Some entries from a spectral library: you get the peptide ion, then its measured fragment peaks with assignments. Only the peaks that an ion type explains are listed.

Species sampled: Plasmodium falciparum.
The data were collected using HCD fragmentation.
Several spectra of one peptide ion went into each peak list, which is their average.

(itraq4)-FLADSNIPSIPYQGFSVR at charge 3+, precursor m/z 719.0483
* 1250.655/27 <y11>
* 1153.602/7 <y10>
* 1066.570/4 <y9>
* 953.485/100 <y8>
* 936.462/7 <y8-NH3>
* 905.487/24 <b7>
* 877.492/5 <a7>
* 856.433/15 <y7>
* 792.403/73 <b6>
* 774.392/22 <b6-H2O>
* 764.407/12 <a6>
* 693.368/18 <y6>
* 678.359/20 <b5>
* 676.344/6 <y6-NH3>
* 660.349/14 <b5-H2O>
* 591.328/50 <b4>
* 565.313/15 <y5>
* 477.247/7 <y8^2>
* 476.300/26 <b3>
* 405.262/20 <b2>
* 389.182/11 <internal PYQ>
* 361.220/4 <y3>
* 298.176/4 <internal IPS>
* 292.178/17 <b1>
* 292.130/5 <internal YQ>
* 280.166/10 <internal IPS-H2O>
* 274.188/3 <y2>
* 261.124/11 <internal PY>
* 233.129/21 <internal PY-CO>
* 228.135/7 <internal NI>
* 211.145/7 <internal IP>
* 201.124/6 <internal SI>
* 200.139/4 <internal NI-CO>
* 185.092/25 <internal PS>
* 183.150/5 <internal IP-CO>
* 183.113/4 <internal SI-H2O>
* 175.119/19 <y1>
* 173.129/6 <internal SI-CO>
* 167.082/29 <internal PS-H2O>
* 158.093/4 <y1-NH3>
* 157.097/11 <internal PS-CO>
* 145.108/18 <cleaved tag>
* 136.076/31 <immonium Y>
Conf.: 0.99